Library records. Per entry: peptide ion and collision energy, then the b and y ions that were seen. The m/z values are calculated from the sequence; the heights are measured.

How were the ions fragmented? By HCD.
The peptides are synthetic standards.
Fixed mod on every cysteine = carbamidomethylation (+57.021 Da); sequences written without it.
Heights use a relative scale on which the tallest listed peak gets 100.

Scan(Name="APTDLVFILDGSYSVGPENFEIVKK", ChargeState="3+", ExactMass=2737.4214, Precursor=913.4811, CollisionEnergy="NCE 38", mz_values=np.array([147.113, 169.097, 270.145, 275.208, 374.276, 385.172, 487.360, 498.256, 552.308, 580.819, 597.324, 616.403, 744.393, 763.471, 857.477, 877.514, 1006.557, 1103.609, 1142.609, 1160.631, 1259.699, 1346.731, 1509.795, 1653.848, 1768.875]), intensity_values=np.array([19, 16, 5, 44, 23, 26, 27, 25, 27, 19, 28, 21, 23, 16, 20, 26, 10, 45, 8, 100, 21, 22, 11, 6, 7]), ann=["y1", "b2", "b3", "y2", "y3", "b4", "y4", "b5", "y9^2", "y10^2", "b6", "y5", "b7", "y6", "b8", "y7", "y8", "y9", "b11", "y10", "y11", "y12", "y13", "y15", "y16"])

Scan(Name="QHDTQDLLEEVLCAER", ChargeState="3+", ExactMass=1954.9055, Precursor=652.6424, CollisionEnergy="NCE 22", mz_values=np.array([175.119, 304.162, 324.660, 374.195, 375.199, 419.688, 476.230, 503.237, 535.229, 540.751, 605.273, 648.313, 654.807, 711.349, 725.285, 747.382, 838.369, 876.424, 951.453, 1005.467, 1209.538]), intensity_values=np.array([9, 8, 7, 8, 18, 17, 18, 5, 63, 20, 68, 100, 39, 6, 6, 25, 31, 33, 33, 31, 8]), ann=["y1", "y2", "y5^2", "y6^2", "y3", "b7^2", "b8^2", "y8^2", "y4", "b9^2", "b10^2", "y5", "b11^2", "b12^2", "b6", "y6", "b7", "y7", "b8", "y8", "b10"])

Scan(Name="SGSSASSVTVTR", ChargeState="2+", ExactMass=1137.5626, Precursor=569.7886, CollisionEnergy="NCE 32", mz_values=np.array([145.061, 175.119, 232.093, 276.167, 319.125, 375.235, 390.162, 476.283, 477.194, 575.351, 662.383, 749.415, 820.452, 907.484, 994.516]), intensity_values=np.array([19, 10, 11, 6, 3, 7, 4, 30, 1, 22, 47, 100, 67, 29, 8]), ann=["b2", "y1", "b3", "y2", "b4", "y3", "b5", "y4", "b6", "y5", "y6", "y7", "y8", "y9", "y10"])

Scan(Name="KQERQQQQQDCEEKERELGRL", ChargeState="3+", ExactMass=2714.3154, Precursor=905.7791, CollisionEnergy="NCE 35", mz_values=np.array([345.224, 372.230, 386.203, 458.309, 500.799, 527.773, 542.305, 565.320, 587.351, 649.316, 670.363, 709.856, 798.422, 895.429, 926.480, 959.458, 1023.487, 1087.516, 1129.514, 1297.624]), intensity_values=np.array([16, 29, 5, 18, 22, 9, 13, 24, 9, 11, 8, 100, 6, 9, 10, 9, 9, 13, 13, 28]), ann=["y3", "y6^2", "b3", "y4", "y8^2", "b8^2", "b4", "y9^2", "y5", "b10^2", "b5", "y11^2", "b6", "y14^2", "b7", "y15^2", "y16^2", "y17^2", "b17^2", "b10"])

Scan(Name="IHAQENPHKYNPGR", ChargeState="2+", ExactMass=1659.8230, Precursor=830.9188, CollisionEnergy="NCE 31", mz_values=np.array([175.119, 232.140, 251.150, 322.187, 329.193, 443.236, 450.246, 484.757, 541.778, 579.289, 606.299, 670.329, 693.331, 705.847, 734.394, 774.377, 790.384, 871.453, 927.443, 968.506, 1055.538, 1082.549, 1211.592, 1218.601, 1332.644, 1339.650, 1410.687]), intensity_values=np.array([6, 3, 57, 34, 27, 24, 11, 3, 5, 21, 38, 8, 35, 100, 19, 86, 3, 12, 10, 76, 20, 38, 25, 5, 19, 28, 48]), ann=["y1", "y2", "b2", "b3", "y3", "y4", "b4", "y8^2", "y9^2", "b5", "y5", "y11^2", "b6", "y12^2", "y6", "y13^2", "b7", "y7", "b8", "y8", "b9", "y9", "y10", "b10", "b11", "y11", "y12"])

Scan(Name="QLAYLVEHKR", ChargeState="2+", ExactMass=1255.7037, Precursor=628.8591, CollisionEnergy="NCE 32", mz_values=np.array([175.119, 242.150, 303.214, 313.187, 334.696, 391.238, 440.273, 472.769, 508.288, 564.830, 569.315, 668.384, 781.468, 944.531, 1015.568, 1128.652]), intensity_values=np.array([33, 31, 11, 27, 6, 11, 24, 10, 14, 7, 37, 68, 66, 58, 100, 6]), ann=["y1", "b2", "y2", "b3", "y5^2", "y6^2", "y3", "y7^2", "y8^2", "y9^2", "y4", "y5", "y6", "y7", "y8", "y9"])

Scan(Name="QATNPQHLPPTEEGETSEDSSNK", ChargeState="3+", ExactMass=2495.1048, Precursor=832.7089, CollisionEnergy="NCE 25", mz_values=np.array([200.103, 435.220, 445.728, 494.254, 640.305, 722.347, 755.313, 766.321, 803.839, 815.379, 867.369, 890.448, 928.911, 996.412, 1041.467, 1053.433, 1098.488, 1149.012, 1182.476, 1184.530, 1509.619, 1606.672]), intensity_values=np.array([5, 4, 6, 5, 3, 7, 4, 17, 100, 20, 19, 18, 4, 6, 29, 24, 4, 27, 14, 7, 6, 14]), ann=["b2", "y4", "b8^2", "b9^2", "b6", "b13^2", "y14^2", "y7", "y15^2", "b15^2", "y8", "b8", "y17^2", "y9", "y19^2", "y10", "y20^2", "y21^2", "y11", "y22^2", "y14", "y15"])

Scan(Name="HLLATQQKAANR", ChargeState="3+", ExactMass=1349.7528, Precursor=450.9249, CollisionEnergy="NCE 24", mz_values=np.array([175.119, 251.150, 268.663, 280.169, 332.692, 360.199, 364.234, 408.228, 431.236, 435.271, 458.752, 494.270, 496.288, 536.319, 550.812, 559.331, 607.354, 664.378, 792.436]), intensity_values=np.array([2, 38, 1, 5, 2, 9, 2, 2, 45, 6, 11, 20, 5, 9, 100, 23, 70, 14, 11]), ann=["y1", "b2", "b5^2", "y5^2", "b6^2", "y3", "b3", "y7^2", "y4", "b4", "y8^2", "y9^2", "b9^2", "b5", "y10^2", "y5", "y11^2", "b6", "b7"])

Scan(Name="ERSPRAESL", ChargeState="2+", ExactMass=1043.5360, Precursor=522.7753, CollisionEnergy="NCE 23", mz_values=np.array([219.134, 286.151, 313.672, 373.183, 413.712, 457.228, 458.254, 759.400]), intensity_values=np.array([5, 7, 4, 4, 24, 10, 100, 14]), ann=["y2", "b2", "b5^2", "b3", "b7^2", "b8^2", "y8^2", "y7"])